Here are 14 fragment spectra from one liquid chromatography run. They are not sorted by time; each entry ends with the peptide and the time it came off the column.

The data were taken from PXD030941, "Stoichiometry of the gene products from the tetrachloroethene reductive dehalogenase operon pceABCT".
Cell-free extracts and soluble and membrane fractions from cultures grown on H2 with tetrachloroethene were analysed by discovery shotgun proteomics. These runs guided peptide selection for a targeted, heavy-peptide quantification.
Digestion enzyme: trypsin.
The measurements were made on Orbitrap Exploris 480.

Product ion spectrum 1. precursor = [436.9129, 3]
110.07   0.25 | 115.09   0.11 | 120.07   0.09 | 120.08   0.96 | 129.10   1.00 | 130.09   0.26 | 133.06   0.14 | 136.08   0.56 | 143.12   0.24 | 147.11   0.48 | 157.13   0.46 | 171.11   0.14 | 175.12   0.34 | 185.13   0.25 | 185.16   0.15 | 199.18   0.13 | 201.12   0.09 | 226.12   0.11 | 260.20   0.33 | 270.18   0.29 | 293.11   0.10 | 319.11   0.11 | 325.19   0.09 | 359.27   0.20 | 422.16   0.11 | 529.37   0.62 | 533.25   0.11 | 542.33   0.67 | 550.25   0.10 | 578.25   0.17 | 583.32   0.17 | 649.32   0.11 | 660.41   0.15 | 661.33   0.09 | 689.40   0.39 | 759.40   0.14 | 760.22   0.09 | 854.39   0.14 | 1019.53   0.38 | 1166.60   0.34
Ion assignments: 147.11 (y1 +K); 260.20 (y2 +I); 359.27 (y3 +V); 529.37 (y5 +GL); 660.41 (y6 +M); 649.32 (b5); 129.10 (y1-H2O); 130.09 (y1-NH3); 270.18 (internal-GLV); 422.16 (internal-YEE); 550.25 (internal-KYEE); 136.08 (immonium Y)
Candidates:
* VKYEEMGLVIK [99%]
Retention time: 55.5 min

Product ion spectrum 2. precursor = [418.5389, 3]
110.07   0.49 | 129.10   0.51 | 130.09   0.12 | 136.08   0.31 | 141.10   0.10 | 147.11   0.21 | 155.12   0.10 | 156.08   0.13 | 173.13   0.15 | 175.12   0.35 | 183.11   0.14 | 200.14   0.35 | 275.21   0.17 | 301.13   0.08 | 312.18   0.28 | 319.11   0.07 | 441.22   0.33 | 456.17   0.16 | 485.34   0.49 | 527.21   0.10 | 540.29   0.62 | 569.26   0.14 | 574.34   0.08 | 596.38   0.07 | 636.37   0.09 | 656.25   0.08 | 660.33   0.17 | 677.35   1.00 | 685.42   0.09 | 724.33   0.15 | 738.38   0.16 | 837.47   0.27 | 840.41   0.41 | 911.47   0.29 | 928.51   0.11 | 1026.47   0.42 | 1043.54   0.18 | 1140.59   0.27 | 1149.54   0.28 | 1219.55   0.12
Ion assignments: 175.12 (y1 +R); 312.18 (y2 +H); 441.22 (y3 +E); 540.29 (y4 +V); 677.35 (y5 +H); 840.41 (y6 +Y); 1026.47 (y8 +DA); 200.14 (a2); 301.13 (internal-YH); 110.07 (immonium H); 136.08 (immonium Y)
Candidates:
* NLDAYHVEHR [99%]
Probably co-isolated: IPDNEAEPIKK [z=3] - 147.11 (y1); 275.21 (y2); 485.34 (y4); 569.26 (b5); 685.42 (y6); 928.51 (y8); 1043.54 (y9); 1140.59 (y10)
Retention time: 38.5 min

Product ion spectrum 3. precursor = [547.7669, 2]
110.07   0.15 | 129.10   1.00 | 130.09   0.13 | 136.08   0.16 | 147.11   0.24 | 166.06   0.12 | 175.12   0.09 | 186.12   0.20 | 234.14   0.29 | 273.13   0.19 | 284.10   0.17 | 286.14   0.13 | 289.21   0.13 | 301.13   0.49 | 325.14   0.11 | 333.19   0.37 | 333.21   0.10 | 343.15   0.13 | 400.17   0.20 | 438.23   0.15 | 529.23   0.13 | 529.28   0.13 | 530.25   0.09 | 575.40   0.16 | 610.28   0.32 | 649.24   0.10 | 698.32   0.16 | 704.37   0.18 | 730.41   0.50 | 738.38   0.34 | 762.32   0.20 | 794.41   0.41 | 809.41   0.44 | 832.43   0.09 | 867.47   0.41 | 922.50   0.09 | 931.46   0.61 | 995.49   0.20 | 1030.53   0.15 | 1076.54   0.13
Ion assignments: 147.11 (y1 +K); 234.14 (y2 +S); 333.21 (y3 +V); 794.41 (y8); 931.46 (y9 +H); 301.13 (b2 +YH); 649.24 (b6); 762.32 (b7 +I); 129.10 (y1-H2O); 130.09 (y1-NH3); 730.41 (y8-CH4SO); 867.47 (y9-CH4SO); 698.32 (b7-CH4SO); 273.13 (a2); 110.07 (immonium H); 136.08 (immonium Y)
Candidates:
* YHGM[Oxidation]SGIVSK [99%]
Retention time: 33.1 min

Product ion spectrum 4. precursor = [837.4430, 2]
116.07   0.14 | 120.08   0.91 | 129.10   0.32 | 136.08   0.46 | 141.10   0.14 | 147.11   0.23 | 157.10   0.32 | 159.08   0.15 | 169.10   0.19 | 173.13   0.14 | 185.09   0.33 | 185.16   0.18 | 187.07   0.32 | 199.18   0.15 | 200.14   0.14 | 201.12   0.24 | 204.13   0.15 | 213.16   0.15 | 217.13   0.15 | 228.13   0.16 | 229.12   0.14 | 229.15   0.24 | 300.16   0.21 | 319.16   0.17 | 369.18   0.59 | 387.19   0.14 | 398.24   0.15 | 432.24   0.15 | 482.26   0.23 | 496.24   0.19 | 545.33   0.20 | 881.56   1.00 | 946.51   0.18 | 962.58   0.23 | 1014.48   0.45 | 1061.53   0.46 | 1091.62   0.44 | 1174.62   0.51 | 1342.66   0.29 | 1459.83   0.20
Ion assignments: 147.11 (y1 +K); 204.13 (y2 +G); 319.16 (y3 +D); 432.24 (y4 +L); 545.33 (y5 +L); 946.51 (y8 +QC[Carbamidomethyl]L); 1061.53 (y9 +D); 1174.62 (y10 +L); 187.07 (b2 +DA); 300.16 (b3 +L); 387.19 (b4 +S); 129.10 (y1-H2O); 369.18 (b4-H2O); 482.26 (b5-H2O); 159.08 (a2)
Candidates:
* DALSILDQC[Carbamidomethyl]LLLDGK [99%]
Retention time: 75.0 min

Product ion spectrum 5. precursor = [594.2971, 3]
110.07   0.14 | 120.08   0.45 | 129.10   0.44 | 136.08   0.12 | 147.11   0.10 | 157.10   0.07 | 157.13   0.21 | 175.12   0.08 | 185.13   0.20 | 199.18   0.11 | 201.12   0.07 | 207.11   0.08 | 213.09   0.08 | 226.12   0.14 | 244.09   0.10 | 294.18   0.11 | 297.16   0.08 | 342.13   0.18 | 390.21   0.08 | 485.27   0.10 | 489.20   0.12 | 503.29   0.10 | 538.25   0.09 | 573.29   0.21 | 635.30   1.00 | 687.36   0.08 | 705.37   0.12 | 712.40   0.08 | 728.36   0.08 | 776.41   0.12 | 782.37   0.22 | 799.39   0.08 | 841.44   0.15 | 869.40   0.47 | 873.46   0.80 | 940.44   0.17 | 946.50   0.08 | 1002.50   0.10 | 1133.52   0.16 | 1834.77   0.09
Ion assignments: 147.11 (y1 +K); 294.18 (y2 +F); 538.25 (y4 +DE); 635.30 (y5 +P); 782.37 (y6 +F); 869.40 (y7 +S); 940.44 (y8 +A); 485.27 (b4); 712.40 (b6 +IN); 841.44 (b7 +E); 129.10 (y1-H2O); 213.09 (internal-PD); 244.09 (internal-QD); 342.13 (internal-PDE); 489.20 (internal-FPDE); 120.08 (immonium F)
Candidates:
* IKQDINEASFPDEFK [99%]
Retention time: 55.3 min

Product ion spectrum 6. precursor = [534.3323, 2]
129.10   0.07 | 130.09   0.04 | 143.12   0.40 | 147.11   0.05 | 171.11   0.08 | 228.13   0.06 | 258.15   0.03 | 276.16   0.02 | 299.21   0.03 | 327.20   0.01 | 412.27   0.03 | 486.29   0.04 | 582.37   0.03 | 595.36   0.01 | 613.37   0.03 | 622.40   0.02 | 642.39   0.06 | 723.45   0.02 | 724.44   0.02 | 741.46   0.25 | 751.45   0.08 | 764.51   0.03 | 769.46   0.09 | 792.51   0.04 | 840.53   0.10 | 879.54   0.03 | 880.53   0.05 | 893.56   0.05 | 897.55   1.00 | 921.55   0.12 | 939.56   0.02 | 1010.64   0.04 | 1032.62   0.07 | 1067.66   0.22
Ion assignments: 147.11 (y1 +K); 276.16 (y2 +E); 486.29 (y4 +PL); 642.39 (y5 +R); 741.46 (y6 +V); 840.53 (y7 +V); 897.55 (y8 +G); 1010.64 (y9 +I); 171.11 (b2 +GI); 228.13 (b3 +G); 327.20 (b4 +V); 582.37 (b6 +VR); 792.51 (b8 +PL); 921.55 (b9 +E); 129.10 (y1-H2O); 130.09 (y1-NH3); 258.15 (y2-H2O); 723.45 (y6-H2O); 724.44 (y6-NH3); 879.54 (y8-H2O); 880.53 (y8-NH3); 143.12 (a2); 299.21 (a4); 764.51 (a8); 893.56 (a9); 1067.66 (p); 412.27 (internal-GVVR)
Candidates:
* GIGVVRPLEK [99%]
Retention time: 47.8 min

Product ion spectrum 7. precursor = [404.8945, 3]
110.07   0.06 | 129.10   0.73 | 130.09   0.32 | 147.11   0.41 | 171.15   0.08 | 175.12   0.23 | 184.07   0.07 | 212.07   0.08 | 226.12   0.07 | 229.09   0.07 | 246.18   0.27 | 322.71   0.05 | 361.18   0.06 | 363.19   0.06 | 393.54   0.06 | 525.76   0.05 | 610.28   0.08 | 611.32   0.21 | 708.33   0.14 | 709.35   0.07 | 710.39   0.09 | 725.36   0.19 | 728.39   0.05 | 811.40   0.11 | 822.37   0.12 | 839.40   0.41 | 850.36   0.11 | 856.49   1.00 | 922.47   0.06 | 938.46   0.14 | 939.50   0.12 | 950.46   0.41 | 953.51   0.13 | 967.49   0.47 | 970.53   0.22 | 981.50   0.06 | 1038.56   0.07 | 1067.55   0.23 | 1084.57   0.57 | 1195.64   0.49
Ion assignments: 147.11 (y1 +K); 246.18 (y2 +V); 322.71 (y5(2+) +RLE); 856.49 (y7 +PD); 970.53 (y8 +N); 1084.57 (y9 +N); 725.36 (b6); 363.19 (b6(2+)); 967.49 (b8 +LE); 129.10 (y1-H2O); 130.09 (y1-NH3); 953.51 (y8-NH3); 1067.55 (y9-NH3); 226.12 (b2-NH3); 708.33 (b6-NH3); 950.46 (b8-NH3); 939.50 (a8); 229.09 (internal-NN); 611.32 (internal-PDRLE); 710.39 (internal-PDRLEV)
Candidates:
* KNNPDRLEVK [99%]
Retention time: 32.6 min

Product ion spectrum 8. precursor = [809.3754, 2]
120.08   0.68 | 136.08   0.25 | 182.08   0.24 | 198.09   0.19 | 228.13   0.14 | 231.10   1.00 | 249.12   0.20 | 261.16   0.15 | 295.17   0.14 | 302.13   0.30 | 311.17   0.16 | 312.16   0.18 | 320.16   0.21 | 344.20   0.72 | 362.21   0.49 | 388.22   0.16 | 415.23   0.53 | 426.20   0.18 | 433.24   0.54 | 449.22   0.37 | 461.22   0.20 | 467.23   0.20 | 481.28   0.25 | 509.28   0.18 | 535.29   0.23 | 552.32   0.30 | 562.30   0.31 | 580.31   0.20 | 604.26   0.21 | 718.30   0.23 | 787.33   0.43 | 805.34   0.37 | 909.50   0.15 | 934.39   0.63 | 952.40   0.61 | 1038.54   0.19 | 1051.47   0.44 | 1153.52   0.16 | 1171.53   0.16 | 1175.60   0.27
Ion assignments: 182.08 (y1 +Y); 295.17 (y2 +L); 311.17 (b3 +NPV); 426.20 (b4 +D); 718.30 (b6 +YE); 805.34 (b7 +S); 952.40 (b8 +F); 1051.47 (b9 +V); 787.33 (b7-H2O); 934.39 (b8-H2O); 312.16 (internal-PVD); 604.26 (internal-PVDYE); 120.08 (immonium F); 136.08 (immonium Y)
Candidates:
* NPVDYESFVQSGLY [99%]
Retention time: 71.1 min

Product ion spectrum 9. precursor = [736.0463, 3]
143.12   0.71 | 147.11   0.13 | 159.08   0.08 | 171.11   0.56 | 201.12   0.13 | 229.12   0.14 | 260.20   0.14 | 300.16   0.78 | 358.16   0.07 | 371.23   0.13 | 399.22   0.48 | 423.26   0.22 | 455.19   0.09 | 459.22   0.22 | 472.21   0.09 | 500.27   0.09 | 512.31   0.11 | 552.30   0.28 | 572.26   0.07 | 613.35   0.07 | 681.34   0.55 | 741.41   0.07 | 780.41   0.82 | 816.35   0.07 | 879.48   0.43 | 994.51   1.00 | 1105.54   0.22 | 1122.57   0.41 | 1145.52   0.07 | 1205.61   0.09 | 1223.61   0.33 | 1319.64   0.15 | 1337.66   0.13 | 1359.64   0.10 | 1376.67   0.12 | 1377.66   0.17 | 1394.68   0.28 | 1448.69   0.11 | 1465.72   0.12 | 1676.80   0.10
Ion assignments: 147.11 (y1 +K); 260.20 (y2 +L); 423.26 (y3 +Y); 552.30 (y4 +E); 681.34 (y5 +E); 780.41 (y6 +V); 879.48 (y7 +V); 994.51 (y8 +D); 1122.57 (y9 +Q); 1223.61 (y10 +T); 1337.66 (y11 +N); 1394.68 (y12 +G); 1465.72 (y13 +A); 171.11 (b2 +GI); 300.16 (b3 +E); 399.22 (b4 +V); 512.31 (b5 +I); 613.35 (b6 +T); 741.41 (b8 +GA); 1105.54 (y9-NH3); 1205.61 (y10-H2O); 1319.64 (y11-H2O); 1376.67 (y12-H2O); 1377.66 (y12-NH3); 1448.69 (y13-NH3); 1676.80 (y16-H2O); 143.12 (a2); 371.23 (a4); 159.08 (internal-TG); 201.12 (internal-EV-CO); 229.12 (internal-EV); 358.16 (internal-VEE)
Candidates:
* GIEVITGAAGNTQDVVEEYLK [99%]
Retention time: 70.5 min

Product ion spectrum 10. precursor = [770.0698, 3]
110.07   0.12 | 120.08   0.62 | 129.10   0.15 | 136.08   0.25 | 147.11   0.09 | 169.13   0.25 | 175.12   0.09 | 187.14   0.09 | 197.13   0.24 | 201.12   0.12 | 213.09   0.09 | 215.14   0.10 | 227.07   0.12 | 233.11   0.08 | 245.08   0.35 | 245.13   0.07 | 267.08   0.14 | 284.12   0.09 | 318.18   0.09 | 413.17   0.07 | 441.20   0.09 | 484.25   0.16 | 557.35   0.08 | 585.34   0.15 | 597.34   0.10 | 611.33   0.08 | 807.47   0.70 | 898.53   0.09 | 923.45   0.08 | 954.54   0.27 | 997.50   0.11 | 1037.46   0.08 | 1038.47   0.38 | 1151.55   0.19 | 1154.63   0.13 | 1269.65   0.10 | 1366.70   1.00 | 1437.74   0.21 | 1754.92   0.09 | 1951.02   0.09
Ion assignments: 147.11 (y1 +K); 484.25 (y4 +HAE); 597.34 (y5 +I); 807.47 (y7 +PL); 954.54 (y8 +F); 1154.63 (y10 +AE); 1269.65 (y11 +D); 1366.70 (y12 +P); 1437.74 (y13 +A); 1754.92 (y16 +LGF); 1951.02 (y18 +PV); 245.08 (b2 +ED); 129.10 (y1-H2O); 227.07 (b2-H2O); 169.13 (internal-PV-CO); 197.13 (internal-PV); 213.09 (internal-PD); 245.13 (internal-FP); 284.12 (internal-APD); 318.18 (internal-LGF); 413.17 (internal-PDAE); 585.34 (internal-PVLGFA); 110.07 (immonium H); 120.08 (immonium F)
Candidates:
* EDIPVLGFAPDAEFPLIHAEK [99%]
Retention time: 73.4 min

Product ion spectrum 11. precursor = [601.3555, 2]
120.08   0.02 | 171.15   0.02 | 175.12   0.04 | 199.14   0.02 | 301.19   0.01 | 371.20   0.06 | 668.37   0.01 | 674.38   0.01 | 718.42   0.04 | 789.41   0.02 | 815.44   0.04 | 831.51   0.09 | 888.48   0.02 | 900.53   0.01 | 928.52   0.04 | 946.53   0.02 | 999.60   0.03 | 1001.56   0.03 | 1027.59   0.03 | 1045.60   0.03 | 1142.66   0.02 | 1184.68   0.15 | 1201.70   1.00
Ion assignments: 175.12 (y1 +R); 718.42 (y6); 831.51 (y7 +I); 946.53 (y8 +D); 1045.60 (y9 +V); 371.20 (b3 +RVD); 668.37 (b6 +IPS); 815.44 (b7 +F); 928.52 (b8 +L); 1027.59 (b9 +V); 900.53 (a8); 999.60 (a9); 1201.70 (p); 120.08 (immonium F)
Candidates:
* RVDIPSFLVR [99%]
Retention time: 62.5 min

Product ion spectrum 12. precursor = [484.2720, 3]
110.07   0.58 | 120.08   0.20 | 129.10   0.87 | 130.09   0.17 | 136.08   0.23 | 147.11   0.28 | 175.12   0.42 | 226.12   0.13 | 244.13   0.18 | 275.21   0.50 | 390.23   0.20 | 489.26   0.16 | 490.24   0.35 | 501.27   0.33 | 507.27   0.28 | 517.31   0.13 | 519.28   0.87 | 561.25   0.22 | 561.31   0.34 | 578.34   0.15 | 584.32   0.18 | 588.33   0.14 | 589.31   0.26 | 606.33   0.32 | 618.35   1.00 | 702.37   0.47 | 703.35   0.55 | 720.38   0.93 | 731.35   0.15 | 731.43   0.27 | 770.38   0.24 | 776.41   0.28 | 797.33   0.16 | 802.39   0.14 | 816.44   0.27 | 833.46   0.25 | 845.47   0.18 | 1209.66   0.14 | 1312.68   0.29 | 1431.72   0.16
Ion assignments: 147.11 (y1 +K); 275.21 (y2 +K); 390.23 (y3 +D); 519.28 (y4 +E); 618.35 (y5 +V); 731.43 (y6 +L); 845.47 (y7 +N); 1209.66 (y11); 507.27 (b5); 606.33 (b6 +V); 720.38 (b7 +N); 833.46 (b8 +L); 129.10 (y1-H2O); 130.09 (y1-NH3); 501.27 (y4-H2O); 489.26 (b5-H2O); 490.24 (b5-NH3); 588.33 (b6-H2O); 589.31 (b6-NH3); 702.37 (b7-H2O); 703.35 (b7-NH3); 816.44 (b8-NH3); 244.13 (internal-DK); 110.07 (immonium H)
Candidates:
* QLHGAVNLVEDKK [99%]
Retention time: 42.6 min

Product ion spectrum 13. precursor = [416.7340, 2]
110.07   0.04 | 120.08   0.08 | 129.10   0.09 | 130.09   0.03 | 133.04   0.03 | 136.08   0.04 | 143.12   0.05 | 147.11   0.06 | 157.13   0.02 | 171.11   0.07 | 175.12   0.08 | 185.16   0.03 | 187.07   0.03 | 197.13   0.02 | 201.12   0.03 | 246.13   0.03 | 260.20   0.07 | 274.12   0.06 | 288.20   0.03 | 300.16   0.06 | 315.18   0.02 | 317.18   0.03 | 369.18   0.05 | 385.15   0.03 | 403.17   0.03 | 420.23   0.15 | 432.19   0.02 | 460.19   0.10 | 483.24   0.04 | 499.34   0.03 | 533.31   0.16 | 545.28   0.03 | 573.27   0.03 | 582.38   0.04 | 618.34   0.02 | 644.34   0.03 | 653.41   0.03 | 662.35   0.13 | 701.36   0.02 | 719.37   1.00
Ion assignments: 147.11 (y1 +K); 260.20 (y2 +L); 420.23 (y3 +C[Carbamidomethyl]); 533.31 (y4 +L); 662.35 (y5 +E); 719.37 (y6 +G); 171.11 (b2 +IG); 300.16 (b3 +E); 573.27 (b5 +LC[Carbamidomethyl]); 129.10 (y1-H2O); 130.09 (y1-NH3); 644.34 (y5-H2O); 701.36 (y6-H2O); 143.12 (a2); 545.28 (a5); 187.07 (internal-GE); 246.13 (internal-LC[Carbamidomethyl]-CO); 274.12 (internal-LC[Carbamidomethyl]); 385.15 (internal-ELC[Carbamidomethyl]-H2O); 403.17 (internal-ELC[Carbamidomethyl]); 460.19 (internal-GELC[Carbamidomethyl]); 133.04 (immonium C(cam))
Candidates:
* IGELC[Carbamidomethyl]LK [98%]
Retention time: 51.8 min

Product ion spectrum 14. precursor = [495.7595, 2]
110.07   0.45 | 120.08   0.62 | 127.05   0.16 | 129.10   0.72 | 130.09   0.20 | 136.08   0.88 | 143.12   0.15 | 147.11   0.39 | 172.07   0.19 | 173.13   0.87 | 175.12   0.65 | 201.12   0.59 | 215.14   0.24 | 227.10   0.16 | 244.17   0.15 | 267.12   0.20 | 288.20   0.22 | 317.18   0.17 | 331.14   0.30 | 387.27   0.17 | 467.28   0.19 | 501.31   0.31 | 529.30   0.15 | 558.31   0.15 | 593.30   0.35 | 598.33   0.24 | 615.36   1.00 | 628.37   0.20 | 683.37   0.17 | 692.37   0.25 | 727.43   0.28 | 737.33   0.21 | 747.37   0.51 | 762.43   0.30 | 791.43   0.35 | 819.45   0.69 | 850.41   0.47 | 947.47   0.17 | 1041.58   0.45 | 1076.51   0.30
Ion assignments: 175.12 (y1 +R); 288.20 (y2 +I); 387.27 (y3 +V); 501.31 (y4 +N); 615.36 (y5 +N); 762.43 (y6 +F); 819.45 (y7 +G); 172.07 (b2 +GN); 598.33 (y5-NH3); 120.08 (immonium F)
Candidates:
* GNGFNNVIR [99%]
Retention time: 48.8 min